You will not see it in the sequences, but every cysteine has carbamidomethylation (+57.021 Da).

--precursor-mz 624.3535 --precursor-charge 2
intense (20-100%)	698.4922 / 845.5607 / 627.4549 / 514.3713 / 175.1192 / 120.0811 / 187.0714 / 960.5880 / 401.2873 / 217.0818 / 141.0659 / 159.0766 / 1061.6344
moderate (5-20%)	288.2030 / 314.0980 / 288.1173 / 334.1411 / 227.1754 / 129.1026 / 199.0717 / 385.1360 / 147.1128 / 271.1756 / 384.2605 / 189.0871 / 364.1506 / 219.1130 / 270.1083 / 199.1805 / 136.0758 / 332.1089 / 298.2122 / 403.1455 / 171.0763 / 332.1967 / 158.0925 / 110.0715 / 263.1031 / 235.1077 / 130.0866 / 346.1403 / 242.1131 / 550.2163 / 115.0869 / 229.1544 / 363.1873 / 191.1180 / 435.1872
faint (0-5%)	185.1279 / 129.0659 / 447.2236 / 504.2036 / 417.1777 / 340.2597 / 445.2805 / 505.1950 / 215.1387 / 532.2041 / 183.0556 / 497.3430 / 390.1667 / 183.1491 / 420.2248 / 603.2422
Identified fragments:
- 120.0811: immonium F
- 158.0925: y1-NH3+
- 159.0766: a2+
- 175.1192: y1+
- 185.1279: int AL
- 187.0714: b2+
- 189.0871: int DT-CO
- 191.1180: int FA-CO
- 199.0717: int DT-H2O
- 199.1805: int LI-CO
- 217.0818: int DT
- 219.1130: int FA
- 227.1754: int LI
- 235.1077: int DF-CO
- 263.1031: int DF
- 270.1083: b3-H2O+
- 271.1756: y2-NH3+
- 288.1173: b3+
- 288.2030: y2+
- 298.2122: int ALI
- 314.0980: int DTD-H2O
- 332.1089: int DTD
- 332.1967: int FAL
- 334.1411: int DFA
- 340.2597: int LIL
- 346.1403: int TDF-H2O
- 364.1506: int TDF
- 384.2605: y3-NH3+
- 385.1360: b4-H2O+
- 401.2873: y3+
- 403.1455: b4+
- 435.1872: int TDFA
- 445.2805: int FALI
- 447.2236: int DFAL
- 497.3430: y4-NH3+
- 514.3713: y4+
- 532.2041: b5-H2O+
- 550.2163: b5+
- 603.2422: b6-H2O+
- 627.4549: y5+
- 698.4922: y6+
- 845.5607: y7+
- 960.5880: y8+
- 1061.6344: y9+
ID: ADTDFALILLR, 99%
Elemental formula: C57H94N14O17
Theoretical neutral mass: 1246.6921 Da
Measured neutral mass: 1246.692 Da
Residues the ladder does not order: A1-D2

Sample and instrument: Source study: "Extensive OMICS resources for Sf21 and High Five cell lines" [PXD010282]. The study's record names Spodoptera frugiperda and Trichoplusia ni. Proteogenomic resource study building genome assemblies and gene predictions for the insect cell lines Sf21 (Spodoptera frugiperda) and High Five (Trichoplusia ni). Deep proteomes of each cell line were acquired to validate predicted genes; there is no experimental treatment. Sample details: strain: Sf21; material: cells; extract: tryptic peptides, high pH reversed-phase prefractionated; method: MaxQuant Andromeda peak list, HCD FTMS. The digesting enzyme was trypsin. Peaks come from MaxQuant's processed lists, in which most multiply charged fragments are given as 1+.